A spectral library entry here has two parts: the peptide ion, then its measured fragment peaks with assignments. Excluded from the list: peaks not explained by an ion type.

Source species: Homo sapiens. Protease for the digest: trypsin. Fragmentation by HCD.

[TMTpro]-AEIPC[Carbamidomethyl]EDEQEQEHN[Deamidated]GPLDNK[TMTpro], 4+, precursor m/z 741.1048
230.095 14 internal PC[Carbamidomethyl]-CO
240.098 6 internal EQ-H2O
258.090 15 internal PC[Carbamidomethyl]
258.108 5 internal EQ
305.214 10 cleaved tag
348.256 5 a1
376.251 18 b1
387.133 8 internal PC[Carbamidomethyl]E
405.107 5 internal C[Carbamidomethyl]ED
445.766 4 y5(2+)
451.319 17 y1
477.298 11 a2
502.159 14 internal PC[Carbamidomethyl]ED
505.293 100 b2
565.362 19 y2
590.382 16 a3
600.320 5 y8(2+)
618.377 92 b3
631.200 4 internal PC[Carbamidomethyl]EDE
680.389 15 y3
782.014 4 y17(3+)
793.389 5 y11(2+)
848.909 4 y12-NH3(2+)
890.526 7 y5
947.546 20 y6
979.454 6 y14(2+)
1043.975 4 y15(2+)
1062.573 11 y7
1123.993 4 y16(2+)
Posterior probability: 99%

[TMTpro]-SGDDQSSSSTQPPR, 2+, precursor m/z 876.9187
175.119 26 y1
255.145 22 y2-NH3
272.171 24 y2
305.214 100 cleaved tag
352.197 48 y3-NH3
369.223 43 y3
392.246 19 b1
497.281 20 y4
679.320 40 b4
772.391 14 y7
867.911 35 p-H2O(2+)
1074.512 75 y10
1189.542 38 y11
1384.603 20 b11
Posterior probability: 99%

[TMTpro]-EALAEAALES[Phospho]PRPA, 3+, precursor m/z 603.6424
157.133 8 internal AL-CO
173.092 8 internal AE-CO
185.128 4 internal AL
187.107 24 y2
201.087 25 internal AE
254.161 11 internal PR
272.124 4 internal AEA
406.261 4 a1
434.256 27 b1
440.261 54 y4
477.298 6 a2
505.293 68 b2
509.282 19 y5-H3PO4
590.382 11 a3
607.259 7 y5
618.377 100 b3
638.324 46 y6-H3PO4
661.419 4 a4
689.414 80 b4
718.290 8 y6-H2O
736.300 6 y6
751.407 33 y7-H3PO4
818.456 44 b5
822.444 31 y8-H3PO4
849.384 10 y7
889.493 14 b6
893.481 20 y9-H3PO4
920.421 9 y8
960.530 13 b7
991.457 4 y9
1022.524 7 y10-H3PO4
Posterior probability: 99%

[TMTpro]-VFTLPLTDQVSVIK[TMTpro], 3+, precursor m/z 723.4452
183.149 17 internal LP-CO
189.087 4 internal TD-CO
211.144 13 internal LP
217.081 7 internal TD
244.092 6 internal DQ
294.181 6 internal TLP-H2O
305.213 8 cleaved tag
312.191 12 internal TLP
345.140 9 internal TDQ
376.287 6 a1
404.282 25 b1
427.218 13 internal PLTD
451.319 49 y1
551.350 18 b2
555.275 12 internal PLTDQ
564.403 62 y2
634.387 17 b3-H2O
652.397 47 b3
663.471 11 y3
737.487 10 a4
747.470 18 b4-H2O
750.502 45 y4
765.481 100 b4
849.571 7 y5
975.617 17 b6
1191.692 6 b8
Posterior probability: 99%

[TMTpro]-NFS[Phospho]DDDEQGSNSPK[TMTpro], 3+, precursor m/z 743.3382
120.080 8 imm(F)
202.082 12 internal SN
245.077 6 internal DE
274.690 20 y2(2+)
305.213 14 cleaved tag
419.256 27 b1
451.319 41 y1
548.371 100 y2
566.324 8 b2
617.393 5 y3-H2O
635.347 5 b3-H3PO4
635.403 21 y3
732.419 9 y4-NH3
749.445 10 y4
750.372 10 b4-H3PO4
865.399 17 b5-H3PO4
876.472 7 y6-NH3
893.499 12 y6
963.369 4 b5
980.425 33 b6-H3PO4
1078.401 8 b6
1109.467 19 b7-H3PO4
1207.445 8 b7
1237.525 7 b8-H3PO4
Posterior probability: 99%